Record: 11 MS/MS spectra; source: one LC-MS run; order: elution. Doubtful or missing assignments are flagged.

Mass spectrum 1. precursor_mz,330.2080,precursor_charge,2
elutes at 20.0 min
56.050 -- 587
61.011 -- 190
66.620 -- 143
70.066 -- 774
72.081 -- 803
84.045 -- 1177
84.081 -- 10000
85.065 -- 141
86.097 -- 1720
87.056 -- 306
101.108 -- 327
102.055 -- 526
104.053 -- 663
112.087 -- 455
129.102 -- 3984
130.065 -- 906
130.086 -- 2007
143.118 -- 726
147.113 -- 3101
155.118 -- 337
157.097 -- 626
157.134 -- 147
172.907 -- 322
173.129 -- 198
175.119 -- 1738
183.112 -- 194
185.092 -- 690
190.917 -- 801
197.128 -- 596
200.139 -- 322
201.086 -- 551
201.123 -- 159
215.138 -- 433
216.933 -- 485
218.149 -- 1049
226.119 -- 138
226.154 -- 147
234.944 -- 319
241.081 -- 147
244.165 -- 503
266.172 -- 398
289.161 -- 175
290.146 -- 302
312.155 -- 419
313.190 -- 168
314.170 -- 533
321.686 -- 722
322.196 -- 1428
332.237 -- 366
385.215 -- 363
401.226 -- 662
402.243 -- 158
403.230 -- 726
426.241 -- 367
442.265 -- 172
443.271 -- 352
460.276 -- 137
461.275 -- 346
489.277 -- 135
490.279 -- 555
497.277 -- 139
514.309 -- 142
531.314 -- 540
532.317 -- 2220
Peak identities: no ion series assigned
First choice: no reliable match

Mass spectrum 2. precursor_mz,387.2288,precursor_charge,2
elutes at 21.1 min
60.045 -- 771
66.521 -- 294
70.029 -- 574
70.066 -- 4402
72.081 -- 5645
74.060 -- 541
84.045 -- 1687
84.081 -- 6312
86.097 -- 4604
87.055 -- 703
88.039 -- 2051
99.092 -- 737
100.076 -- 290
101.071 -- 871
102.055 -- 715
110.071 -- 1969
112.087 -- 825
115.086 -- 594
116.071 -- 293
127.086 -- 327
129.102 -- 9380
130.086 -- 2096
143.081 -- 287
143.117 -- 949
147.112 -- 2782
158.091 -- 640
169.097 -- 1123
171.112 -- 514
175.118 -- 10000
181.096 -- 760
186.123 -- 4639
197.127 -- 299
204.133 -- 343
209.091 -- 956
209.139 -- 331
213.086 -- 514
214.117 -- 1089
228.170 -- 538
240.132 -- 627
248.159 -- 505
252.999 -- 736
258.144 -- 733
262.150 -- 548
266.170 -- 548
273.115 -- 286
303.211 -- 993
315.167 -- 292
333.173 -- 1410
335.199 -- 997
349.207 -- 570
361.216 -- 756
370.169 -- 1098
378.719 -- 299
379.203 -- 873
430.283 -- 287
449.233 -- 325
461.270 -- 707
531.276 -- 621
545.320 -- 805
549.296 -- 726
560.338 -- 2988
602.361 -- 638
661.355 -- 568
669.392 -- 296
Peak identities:
147.112  y1 +K
333.173  y3 +GE
461.270  y4 +K
560.338  y5 +V
214.117  b2 +NV
129.102  y1-H2O
130.086  y1-NH3
258.144  y2-H2O
315.167  y3-H2O
87.055  a1
186.123  a2
72.081  Imm-V
84.045  Imm-E-H2O
84.081  Imm-K-NH3
102.055  Imm-E
First choice: NVVKGEK - 0.75; else another sequence or form - 0.25

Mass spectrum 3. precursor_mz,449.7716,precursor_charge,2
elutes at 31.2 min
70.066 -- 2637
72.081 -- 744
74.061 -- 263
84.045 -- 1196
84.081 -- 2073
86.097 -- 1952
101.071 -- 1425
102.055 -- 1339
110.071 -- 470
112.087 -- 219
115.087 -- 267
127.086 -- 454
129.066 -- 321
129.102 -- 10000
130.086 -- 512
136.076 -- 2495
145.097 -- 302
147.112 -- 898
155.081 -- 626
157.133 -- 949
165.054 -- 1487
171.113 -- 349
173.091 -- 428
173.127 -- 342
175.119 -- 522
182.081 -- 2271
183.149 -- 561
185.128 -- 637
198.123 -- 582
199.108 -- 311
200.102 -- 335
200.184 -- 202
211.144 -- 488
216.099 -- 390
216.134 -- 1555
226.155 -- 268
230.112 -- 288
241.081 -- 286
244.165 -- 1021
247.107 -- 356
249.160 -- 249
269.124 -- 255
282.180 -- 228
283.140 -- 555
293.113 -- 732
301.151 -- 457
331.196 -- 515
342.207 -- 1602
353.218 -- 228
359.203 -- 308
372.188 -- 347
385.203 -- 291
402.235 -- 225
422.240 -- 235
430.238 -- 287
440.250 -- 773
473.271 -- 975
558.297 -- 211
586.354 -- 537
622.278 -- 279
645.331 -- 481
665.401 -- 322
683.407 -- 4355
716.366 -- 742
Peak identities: no ion series assigned
First choice: unknown
Several fragments fit a peptide of similar m/z: ALASQAPSR [z=2] - y1 175.119, b2 185.128, y3 359.203, y4 430.238, y5 558.297, y6 645.331, y7 716.366

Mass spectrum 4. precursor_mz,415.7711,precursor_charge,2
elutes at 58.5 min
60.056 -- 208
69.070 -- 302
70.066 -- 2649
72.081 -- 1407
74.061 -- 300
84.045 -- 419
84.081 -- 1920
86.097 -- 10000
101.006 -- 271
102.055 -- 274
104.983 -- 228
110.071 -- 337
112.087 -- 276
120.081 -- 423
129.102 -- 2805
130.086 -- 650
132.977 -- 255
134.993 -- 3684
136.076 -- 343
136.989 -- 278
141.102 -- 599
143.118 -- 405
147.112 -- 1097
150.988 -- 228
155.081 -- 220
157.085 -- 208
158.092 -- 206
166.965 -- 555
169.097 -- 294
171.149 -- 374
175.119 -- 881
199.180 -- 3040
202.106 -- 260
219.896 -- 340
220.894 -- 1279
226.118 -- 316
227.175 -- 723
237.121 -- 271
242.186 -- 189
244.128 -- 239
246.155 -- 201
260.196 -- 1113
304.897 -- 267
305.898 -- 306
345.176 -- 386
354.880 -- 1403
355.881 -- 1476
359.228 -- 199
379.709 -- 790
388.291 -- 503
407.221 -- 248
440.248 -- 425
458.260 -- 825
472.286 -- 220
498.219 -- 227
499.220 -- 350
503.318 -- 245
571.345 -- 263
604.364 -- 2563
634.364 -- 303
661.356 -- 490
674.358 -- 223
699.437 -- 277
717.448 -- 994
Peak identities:
147.112  y1 +K
260.196  y2 +L
388.291  y3 +K
503.318  y4 +D
604.364  y5 +T
717.448  y6 +L
359.228  y6^2
227.175  b2 +IL
571.345  b5 +TDK
129.102  y1-H2O
130.086  y1-NH3
242.186  y2-H2O
699.437  y6-H2O
199.180  a2
244.128  int. DK
345.176  int. TDK
458.260  int. LTDK
74.061  Imm-T
84.081  Imm-K-NH3
86.097  Imm-L/I
First choice: ILTDKLK - 0.95
Modified residues: none
Precursor error: +0.4 ppm
Order taken from the database: none

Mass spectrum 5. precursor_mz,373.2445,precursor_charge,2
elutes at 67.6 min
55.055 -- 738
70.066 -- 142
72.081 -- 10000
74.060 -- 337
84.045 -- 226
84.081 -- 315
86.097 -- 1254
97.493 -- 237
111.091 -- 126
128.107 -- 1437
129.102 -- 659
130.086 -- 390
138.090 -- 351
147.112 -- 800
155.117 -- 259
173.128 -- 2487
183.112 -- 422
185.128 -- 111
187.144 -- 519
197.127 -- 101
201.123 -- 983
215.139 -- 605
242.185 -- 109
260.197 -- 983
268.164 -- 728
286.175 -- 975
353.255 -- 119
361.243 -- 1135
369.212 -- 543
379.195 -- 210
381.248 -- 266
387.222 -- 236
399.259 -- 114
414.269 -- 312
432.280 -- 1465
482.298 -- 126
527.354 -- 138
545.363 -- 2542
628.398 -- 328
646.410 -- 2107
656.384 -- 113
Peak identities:
147.112  y1 +K
260.197  y2 +L
361.243  y3 +T
432.280  y4 +A
545.363  y5 +L
646.410  y6 +T
201.123  b2 +VT
129.102  y1-H2O
130.086  y1-NH3
242.185  y2-H2O
414.269  y4-H2O
527.354  y5-H2O
628.398  y6-H2O
183.112  b2-H2O
173.128  a2
185.128  int. LA
187.144  int. TL-CO
197.127  int. TL-H2O
215.139  int. TL
268.164  int. TLA-H2O
286.175  int. TLA
387.222  int. TLAT
399.259  int. LATL
72.081  Imm-V
74.060  Imm-T
84.081  Imm-K-NH3
86.097  Imm-L/I
First choice: VTLATLK - 0.95
Modified residues: none
Precursor error: -0.1 ppm
Order taken from the database: none

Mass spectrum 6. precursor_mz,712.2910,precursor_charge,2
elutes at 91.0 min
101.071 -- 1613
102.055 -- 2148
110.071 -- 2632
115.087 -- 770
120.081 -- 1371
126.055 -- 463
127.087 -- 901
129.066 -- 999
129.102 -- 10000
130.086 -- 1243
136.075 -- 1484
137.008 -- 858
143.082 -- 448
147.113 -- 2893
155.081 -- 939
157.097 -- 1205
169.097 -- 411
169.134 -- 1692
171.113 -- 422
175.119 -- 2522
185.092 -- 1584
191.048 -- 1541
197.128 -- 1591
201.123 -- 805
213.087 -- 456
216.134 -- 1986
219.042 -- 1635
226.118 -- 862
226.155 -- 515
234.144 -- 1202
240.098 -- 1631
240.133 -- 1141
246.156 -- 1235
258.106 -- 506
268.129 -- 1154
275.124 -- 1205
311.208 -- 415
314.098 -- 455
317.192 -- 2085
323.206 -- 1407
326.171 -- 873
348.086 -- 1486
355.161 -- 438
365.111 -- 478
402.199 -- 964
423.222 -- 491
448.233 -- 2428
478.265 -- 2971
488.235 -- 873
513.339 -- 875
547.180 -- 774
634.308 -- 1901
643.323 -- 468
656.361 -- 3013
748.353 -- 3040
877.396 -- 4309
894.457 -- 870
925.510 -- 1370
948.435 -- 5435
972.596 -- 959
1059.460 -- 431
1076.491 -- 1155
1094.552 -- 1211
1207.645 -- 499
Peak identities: no ion series assigned
First choice: none found

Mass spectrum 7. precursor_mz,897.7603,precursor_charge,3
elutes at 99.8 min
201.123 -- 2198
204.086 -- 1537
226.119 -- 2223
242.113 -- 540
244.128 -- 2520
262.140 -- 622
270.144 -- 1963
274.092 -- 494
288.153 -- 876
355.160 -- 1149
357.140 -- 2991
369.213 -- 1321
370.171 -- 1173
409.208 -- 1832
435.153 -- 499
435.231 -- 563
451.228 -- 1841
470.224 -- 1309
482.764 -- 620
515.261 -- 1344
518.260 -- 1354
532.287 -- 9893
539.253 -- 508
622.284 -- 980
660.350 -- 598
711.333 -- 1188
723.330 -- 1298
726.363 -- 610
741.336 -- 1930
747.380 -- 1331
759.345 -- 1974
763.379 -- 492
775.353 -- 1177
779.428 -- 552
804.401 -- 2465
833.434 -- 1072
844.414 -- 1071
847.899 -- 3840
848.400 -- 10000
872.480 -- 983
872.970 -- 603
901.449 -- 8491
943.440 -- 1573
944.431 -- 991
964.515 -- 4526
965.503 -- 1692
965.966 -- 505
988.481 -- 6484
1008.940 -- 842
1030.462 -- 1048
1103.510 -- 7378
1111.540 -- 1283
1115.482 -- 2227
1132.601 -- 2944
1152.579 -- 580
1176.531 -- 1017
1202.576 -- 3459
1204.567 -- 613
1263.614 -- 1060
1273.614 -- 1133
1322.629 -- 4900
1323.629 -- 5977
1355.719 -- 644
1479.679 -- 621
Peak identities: no ion series assigned
First choice: none found

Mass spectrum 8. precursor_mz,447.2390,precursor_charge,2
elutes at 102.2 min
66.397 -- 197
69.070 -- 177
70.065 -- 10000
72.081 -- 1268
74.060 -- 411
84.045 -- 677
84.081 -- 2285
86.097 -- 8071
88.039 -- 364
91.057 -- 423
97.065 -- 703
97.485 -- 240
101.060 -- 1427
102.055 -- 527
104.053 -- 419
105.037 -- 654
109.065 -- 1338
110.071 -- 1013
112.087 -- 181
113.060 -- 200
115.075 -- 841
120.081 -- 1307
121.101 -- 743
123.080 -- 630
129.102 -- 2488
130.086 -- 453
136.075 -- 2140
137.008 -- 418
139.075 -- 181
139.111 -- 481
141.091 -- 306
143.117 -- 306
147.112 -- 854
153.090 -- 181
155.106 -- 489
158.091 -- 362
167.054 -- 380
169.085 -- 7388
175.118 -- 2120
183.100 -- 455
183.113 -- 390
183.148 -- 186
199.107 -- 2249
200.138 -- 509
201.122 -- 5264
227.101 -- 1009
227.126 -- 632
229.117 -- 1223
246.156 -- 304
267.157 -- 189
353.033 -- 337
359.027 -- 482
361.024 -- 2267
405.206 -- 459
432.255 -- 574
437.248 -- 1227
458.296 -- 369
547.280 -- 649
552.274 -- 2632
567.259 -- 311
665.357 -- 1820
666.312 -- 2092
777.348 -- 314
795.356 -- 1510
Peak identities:
175.118  y1 +R
437.248  y3 +YV
552.274  y4 +D
665.357  y5 +I
229.117  b2 +DL
158.091  y1-NH3
88.039  a1
201.122  a2
72.081  Imm-V
86.097  Imm-L/I
112.087  Imm-R-NH3
136.075  Imm-Y
First choice: DLIDYVR - 0.65; else another sequence or form - 0.35

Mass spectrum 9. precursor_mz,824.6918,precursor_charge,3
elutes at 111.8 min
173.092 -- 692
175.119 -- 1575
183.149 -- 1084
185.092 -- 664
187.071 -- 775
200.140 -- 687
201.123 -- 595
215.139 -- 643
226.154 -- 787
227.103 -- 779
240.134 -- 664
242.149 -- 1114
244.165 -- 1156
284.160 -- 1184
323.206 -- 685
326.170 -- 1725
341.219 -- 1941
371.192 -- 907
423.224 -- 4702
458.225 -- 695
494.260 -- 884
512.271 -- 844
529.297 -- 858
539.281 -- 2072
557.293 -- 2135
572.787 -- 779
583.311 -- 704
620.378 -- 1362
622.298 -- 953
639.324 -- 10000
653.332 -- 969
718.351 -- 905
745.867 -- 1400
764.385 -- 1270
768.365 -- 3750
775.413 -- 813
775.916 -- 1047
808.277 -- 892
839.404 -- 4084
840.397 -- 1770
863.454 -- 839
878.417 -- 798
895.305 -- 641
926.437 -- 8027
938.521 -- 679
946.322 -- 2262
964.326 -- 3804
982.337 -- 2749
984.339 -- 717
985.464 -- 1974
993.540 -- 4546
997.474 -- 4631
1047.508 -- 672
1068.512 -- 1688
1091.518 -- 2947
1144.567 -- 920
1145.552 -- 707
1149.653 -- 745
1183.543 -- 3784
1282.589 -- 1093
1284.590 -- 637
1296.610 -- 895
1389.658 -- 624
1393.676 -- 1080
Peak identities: no ion series assigned
First choice: no reliable match

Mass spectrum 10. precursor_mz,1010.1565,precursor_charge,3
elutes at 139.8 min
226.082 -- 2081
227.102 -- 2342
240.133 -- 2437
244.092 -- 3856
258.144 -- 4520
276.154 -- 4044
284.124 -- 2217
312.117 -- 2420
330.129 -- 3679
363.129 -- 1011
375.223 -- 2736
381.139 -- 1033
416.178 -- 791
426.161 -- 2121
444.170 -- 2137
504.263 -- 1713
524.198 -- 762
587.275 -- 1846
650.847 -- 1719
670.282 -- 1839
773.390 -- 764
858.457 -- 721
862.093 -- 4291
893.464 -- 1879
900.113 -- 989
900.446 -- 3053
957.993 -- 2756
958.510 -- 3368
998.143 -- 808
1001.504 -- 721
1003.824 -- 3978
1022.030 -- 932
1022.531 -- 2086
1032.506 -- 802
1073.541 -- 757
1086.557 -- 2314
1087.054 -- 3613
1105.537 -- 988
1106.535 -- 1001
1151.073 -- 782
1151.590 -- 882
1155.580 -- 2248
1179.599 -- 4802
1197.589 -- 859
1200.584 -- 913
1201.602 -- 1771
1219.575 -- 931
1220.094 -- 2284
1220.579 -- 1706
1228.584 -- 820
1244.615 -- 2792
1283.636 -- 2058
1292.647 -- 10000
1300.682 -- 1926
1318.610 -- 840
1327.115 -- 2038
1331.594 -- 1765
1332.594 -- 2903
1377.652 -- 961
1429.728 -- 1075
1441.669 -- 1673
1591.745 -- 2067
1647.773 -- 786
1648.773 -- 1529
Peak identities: no ion series assigned
First choice: no confident match
Several fragments fit a peptide of similar m/z: EAENPEGEEKEAATLEGERPLLMEVEK [z=3] - y2 276.154, b3 330.129, y3 375.223, b4 444.170, y4 504.263, y12 1429.728

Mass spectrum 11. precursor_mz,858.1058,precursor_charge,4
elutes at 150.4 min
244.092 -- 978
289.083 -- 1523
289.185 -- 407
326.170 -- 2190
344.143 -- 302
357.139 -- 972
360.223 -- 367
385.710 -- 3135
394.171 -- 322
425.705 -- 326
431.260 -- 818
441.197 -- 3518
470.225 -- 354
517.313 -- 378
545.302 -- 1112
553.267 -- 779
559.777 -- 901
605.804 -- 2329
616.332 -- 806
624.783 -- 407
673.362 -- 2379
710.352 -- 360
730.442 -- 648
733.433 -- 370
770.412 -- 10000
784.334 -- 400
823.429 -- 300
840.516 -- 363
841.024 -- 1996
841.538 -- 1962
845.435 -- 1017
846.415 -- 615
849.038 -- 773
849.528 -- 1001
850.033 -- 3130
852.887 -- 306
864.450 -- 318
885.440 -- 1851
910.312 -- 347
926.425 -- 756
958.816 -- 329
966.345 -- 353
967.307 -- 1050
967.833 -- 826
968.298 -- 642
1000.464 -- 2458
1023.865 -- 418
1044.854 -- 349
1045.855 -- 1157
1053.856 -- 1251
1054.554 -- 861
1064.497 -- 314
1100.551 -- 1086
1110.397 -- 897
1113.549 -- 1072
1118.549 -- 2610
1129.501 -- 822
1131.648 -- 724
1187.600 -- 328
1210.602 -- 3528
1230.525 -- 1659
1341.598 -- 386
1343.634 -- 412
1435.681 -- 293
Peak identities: no ion series assigned
First choice: unknown

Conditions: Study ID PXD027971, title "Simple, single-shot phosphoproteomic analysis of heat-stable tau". Species in the dataset: Macaca mulatta and Rattus norvegicus. Proteins were digested with trypsin. Instrument = Q Exactive.